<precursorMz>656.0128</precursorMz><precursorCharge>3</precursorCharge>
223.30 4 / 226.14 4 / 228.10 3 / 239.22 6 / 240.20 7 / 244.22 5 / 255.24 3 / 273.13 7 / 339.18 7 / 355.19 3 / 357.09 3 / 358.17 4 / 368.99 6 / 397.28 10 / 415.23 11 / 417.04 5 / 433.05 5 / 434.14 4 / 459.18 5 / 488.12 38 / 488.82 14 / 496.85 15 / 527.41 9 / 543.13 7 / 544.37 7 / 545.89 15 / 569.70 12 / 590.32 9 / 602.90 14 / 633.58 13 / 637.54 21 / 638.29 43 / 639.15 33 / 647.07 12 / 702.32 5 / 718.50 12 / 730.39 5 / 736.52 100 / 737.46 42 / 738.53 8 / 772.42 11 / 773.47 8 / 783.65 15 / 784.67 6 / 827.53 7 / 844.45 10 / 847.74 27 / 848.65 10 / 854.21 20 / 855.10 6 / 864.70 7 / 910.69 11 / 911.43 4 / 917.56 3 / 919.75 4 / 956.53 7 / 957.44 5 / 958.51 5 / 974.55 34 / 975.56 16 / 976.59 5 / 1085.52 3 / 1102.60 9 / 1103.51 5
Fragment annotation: 273.13 is b2, 397.28 is y3, 488.12 is b8(2+), 496.85 is y8(2+), 569.70 is b14(3+), 718.50 is y6-18, 736.52 is y6, 737.46 is y6+i, 772.42 is b6, 783.65 is y13(2+), 847.74 is y14(2+), 854.21 is b14(2+), 864.70 is y7, 910.69 is b15(2+), 911.43 is y15(2+), 956.53 is b8-18, 957.44 is b8-18+i, 974.55 is b8, 975.56 is b8+i, 1085.52 is b9-17, 1102.60 is b9, 1103.51 is b9+i
Call: (cam)-SQKEEISDQKPIEHIK, 85%
Mods: carbamidomethylation on the N-terminus
Calculated monoisotopic mass: 1965.0167 Da
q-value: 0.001
Protein match: SWI/SNF complex subunit SWI3 (SWI3, P32591)
Taxon: Saccharomyces cerevisiae
Neutral mass: 1965.017 Da
Residues whose order the peaks leave open: E4-I6, S7-D8, P11-E13

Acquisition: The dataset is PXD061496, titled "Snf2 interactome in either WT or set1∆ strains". Species: Saccharomyces cerevisiae. Experimental condition: material: Snf2-GFP affinity purification; extract: GFP nanobody pull-down, in-gel trypsin digest. Cleaved with trypsin. Note that the instrument was Orbitrap Fusion. Fragment tolerance: 0.5 m/z.